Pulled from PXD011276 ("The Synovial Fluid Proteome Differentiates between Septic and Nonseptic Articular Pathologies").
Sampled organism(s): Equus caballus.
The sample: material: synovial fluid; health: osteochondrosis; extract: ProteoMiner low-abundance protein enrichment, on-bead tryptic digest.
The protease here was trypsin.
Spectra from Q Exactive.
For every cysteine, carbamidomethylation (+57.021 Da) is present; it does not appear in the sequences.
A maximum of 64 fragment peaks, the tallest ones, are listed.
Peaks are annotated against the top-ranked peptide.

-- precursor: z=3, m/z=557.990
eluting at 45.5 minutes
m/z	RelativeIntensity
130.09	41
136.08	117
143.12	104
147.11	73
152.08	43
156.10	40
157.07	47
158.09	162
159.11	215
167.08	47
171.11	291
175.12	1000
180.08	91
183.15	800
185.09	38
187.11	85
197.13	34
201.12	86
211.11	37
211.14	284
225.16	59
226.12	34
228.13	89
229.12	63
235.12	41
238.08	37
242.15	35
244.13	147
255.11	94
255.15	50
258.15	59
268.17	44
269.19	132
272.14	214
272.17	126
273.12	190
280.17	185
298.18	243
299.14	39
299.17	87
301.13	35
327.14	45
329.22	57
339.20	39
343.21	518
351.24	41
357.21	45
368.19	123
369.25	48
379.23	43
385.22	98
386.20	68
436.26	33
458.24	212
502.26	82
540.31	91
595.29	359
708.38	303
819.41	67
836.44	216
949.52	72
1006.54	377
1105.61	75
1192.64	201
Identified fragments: 175.12 (y1); 183.15 (internal PL-CO); 343.21 (y3); 1006.54 (y9); 595.29 (y5); 708.38 (y6); 171.11 (b2); 211.14 (internal PL); 298.18 (internal PLS); 836.44 (y7); 159.11 (internal SV-CO); 458.24 (y4); 1192.64 (y11); 280.17 (internal PLS-H2O); 158.09 (y1-NH3); 244.13 (internal SVG); 272.17 (y2); 143.12 (a2); 299.17 (internal GLQ); 201.12 (internal LS); 187.11 (internal SV); 1105.61 (y10); 949.52 (y8); 819.41 (y7-NH3); 255.15 (y2-NH3); 357.21 (internal LSVG); 242.15 (internal LQ); 226.12 (internal SVG-H2O); 197.13 (internal VP)
Interpretation: LGVPLSVGLQLHDAPR
Assignment confidence: near certain, 99%
PTMs: none
Formula: C75H126N22O21
Explained intensity: 72%
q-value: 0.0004
Protein match: C4a anaphylatoxin (LOC100059239, A0A9L0R7H5)
Residues: 33-48
Species: Equus caballus
Peptide ends: one end was not made by the enzyme
Residues the ladder does not order: L1-G2, V3-L5